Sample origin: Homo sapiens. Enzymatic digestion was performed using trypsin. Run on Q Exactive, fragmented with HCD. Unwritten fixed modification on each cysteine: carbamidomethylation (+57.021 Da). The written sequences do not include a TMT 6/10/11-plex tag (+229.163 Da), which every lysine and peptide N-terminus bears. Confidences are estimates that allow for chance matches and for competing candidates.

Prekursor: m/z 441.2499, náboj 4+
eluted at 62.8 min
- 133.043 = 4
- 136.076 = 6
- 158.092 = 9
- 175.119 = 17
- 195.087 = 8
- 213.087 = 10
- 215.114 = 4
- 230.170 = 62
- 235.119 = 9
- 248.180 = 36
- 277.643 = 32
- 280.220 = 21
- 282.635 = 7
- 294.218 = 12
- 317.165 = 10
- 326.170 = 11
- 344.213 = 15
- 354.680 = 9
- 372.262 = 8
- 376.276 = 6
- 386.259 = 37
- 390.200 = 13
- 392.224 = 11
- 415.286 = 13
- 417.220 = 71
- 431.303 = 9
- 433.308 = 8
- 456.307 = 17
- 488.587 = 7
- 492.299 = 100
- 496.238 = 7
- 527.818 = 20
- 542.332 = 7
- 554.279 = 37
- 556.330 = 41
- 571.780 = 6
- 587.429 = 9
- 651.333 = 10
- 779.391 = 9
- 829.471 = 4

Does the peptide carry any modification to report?
No, none to report.

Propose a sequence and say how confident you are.
KPSPDAGPHGQGR
Probability: 0.99

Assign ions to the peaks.
  175.119 y1
  417.220 y4
  554.279 y5
  277.643 y5^2
  651.333 y6
  326.170 y6^2
  354.680 y7^2
  779.391 y8
  390.200 y8^2
  496.238 y10^2
  587.429 b1
  294.218 b1^2
  386.259 b3^2
  492.299 b5^2
  527.818 b6^2
  556.330 b7^2
  158.092 y1-NH3
  215.114 y2-NH3
  195.087 int. HG
  213.087 int. PD
  235.119 int. PH
  230.170 tag ion

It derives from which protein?
Reticulocalbin-3 (RCN3, Q96D15), residues 21 to 33.